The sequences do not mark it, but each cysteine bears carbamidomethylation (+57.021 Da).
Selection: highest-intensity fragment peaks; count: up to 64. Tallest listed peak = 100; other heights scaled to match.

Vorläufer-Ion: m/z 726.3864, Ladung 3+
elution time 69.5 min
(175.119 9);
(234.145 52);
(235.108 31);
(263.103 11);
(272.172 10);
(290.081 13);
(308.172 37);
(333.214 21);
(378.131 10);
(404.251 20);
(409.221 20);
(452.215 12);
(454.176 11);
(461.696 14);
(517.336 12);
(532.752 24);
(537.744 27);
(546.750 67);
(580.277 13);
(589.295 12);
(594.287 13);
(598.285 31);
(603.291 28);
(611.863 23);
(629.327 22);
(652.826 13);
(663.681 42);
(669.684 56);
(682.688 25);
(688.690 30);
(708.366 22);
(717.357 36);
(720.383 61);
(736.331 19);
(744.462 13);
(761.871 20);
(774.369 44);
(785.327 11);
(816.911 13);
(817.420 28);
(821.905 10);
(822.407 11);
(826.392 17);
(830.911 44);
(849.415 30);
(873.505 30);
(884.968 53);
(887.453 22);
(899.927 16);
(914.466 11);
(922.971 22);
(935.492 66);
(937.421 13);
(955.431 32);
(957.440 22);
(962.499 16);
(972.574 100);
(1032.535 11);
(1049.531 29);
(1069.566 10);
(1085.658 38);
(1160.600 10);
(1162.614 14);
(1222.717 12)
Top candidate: IGHTGMETQHIVENILAVSK, 99%
Modifications: none | Theoretical neutral mass: 2176.1310 Da | Bonds covered: 14 of 19 | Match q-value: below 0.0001 | From protein: Ribosomal L1 domain-containing protein 1 (Rsl1d1, G3GWL7) | Taxon: Cricetulus griseus | Neutral mass: 2176.137 Da | Order taken from the database: G5-Q9, S19-K20
Peaks accounted for: 234.145 = y2 +SK, 333.214 = y3 +V, 404.251 = y4 +A, 517.336 = y5 +L, 744.462 = y7 +NI, 873.505 = y8 +E, 972.574 = y9 +V, 1085.658 = y10 +I, 1222.717 = y11 +H, 611.863 = y11++, 884.968 = y16++, 935.492 = y17++ +T, 669.684 = y18+++ +H, 1032.535 = y19++ +G, 688.690 = y19+++, 308.172 = b3 +IGH, 409.221 = b4 +T, 955.431 = b9, 546.750 = b10++ +H, 603.291 = b11++ +I, 652.826 = b12++ +V, 774.369 = b14++ +EN, 830.911 = b15++ +I, 887.453 = b16++ +L, 922.971 = b17++ +A, 937.421 = b9-H2O, 537.744 = b10-H2O++, 594.287 = b11-H2O++, 821.905 = b15-H2O++, 914.466 = b17-NH3++, 720.383 = parent-H2O+++, 822.407 = b15-H2O++ 13C
Probable second peptide in the scan: ECLSLLNDMTQK/2 at m/z 726.35, with 290.081 = b2, 736.331 = y6, 849.415 = y7, 962.499 = y8, 1049.531 = y9, 1162.614 = y10

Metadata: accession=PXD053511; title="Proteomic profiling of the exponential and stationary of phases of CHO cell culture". The sample comes from Cricetulus griseus. Conditions of this sample: strain: CHO-K1GS (non-antibody producing); material: cell pellet; medium: CD FortiCHO with 4 mM L-glutamine; treatment: cycloheximide before harvest; dose: 100 µg/ml for 5 min; time: 96 h (exponential phase). The sample was digested using trypsin. Precursors were fragmented using HCD; instrument: Orbitrap Eclipse.